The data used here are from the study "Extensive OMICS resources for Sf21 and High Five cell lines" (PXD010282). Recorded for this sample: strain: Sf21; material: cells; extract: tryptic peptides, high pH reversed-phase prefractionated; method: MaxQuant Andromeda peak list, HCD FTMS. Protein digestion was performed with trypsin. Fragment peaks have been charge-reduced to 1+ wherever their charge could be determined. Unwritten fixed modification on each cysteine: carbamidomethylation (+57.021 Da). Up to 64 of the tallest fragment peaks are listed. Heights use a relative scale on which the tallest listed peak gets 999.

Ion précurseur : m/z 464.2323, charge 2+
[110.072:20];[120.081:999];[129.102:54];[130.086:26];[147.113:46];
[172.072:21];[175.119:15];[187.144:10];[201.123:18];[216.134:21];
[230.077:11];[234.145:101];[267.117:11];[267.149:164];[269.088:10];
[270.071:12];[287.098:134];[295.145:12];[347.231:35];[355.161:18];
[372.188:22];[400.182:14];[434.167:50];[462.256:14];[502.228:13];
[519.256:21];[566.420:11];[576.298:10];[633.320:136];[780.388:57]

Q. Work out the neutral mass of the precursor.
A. Using (m/z − 1.00728) × 2, the mass is 926.450 Da.

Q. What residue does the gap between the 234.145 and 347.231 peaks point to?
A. A difference of 113.086 is observed; it matches leucine or isoleucine (L/I), residue mass 113.084.

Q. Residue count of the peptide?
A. Length: 8 residues.

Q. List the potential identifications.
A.
1. FFGNDISK (0.99)

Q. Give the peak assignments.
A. 120.081 [immonium F]; 267.149 [a2]; 633.320 [y6]; 287.098 [GND internal]; 234.145 [y2]; 780.388 [y7]; 129.102 [y1-H2O]; 434.167 [FGND internal]; 147.113 [y1]; 347.231 [y3]; 130.086 [y1-NH3]; 172.072 [GN internal]; 216.134 [y2-H2O]; 201.123 [IS internal]; 462.256 [y4]; 400.182 [GNDI internal]; 295.145 [b2]; 230.077 [ND internal]; 576.298 [y5]

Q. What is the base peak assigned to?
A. That peak, m/z 120.081, is immonium F: the immonium ion of phenylalanine.

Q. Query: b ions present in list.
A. b2.

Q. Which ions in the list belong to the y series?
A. y1, y2, y3, y4, y5, y6 and y7.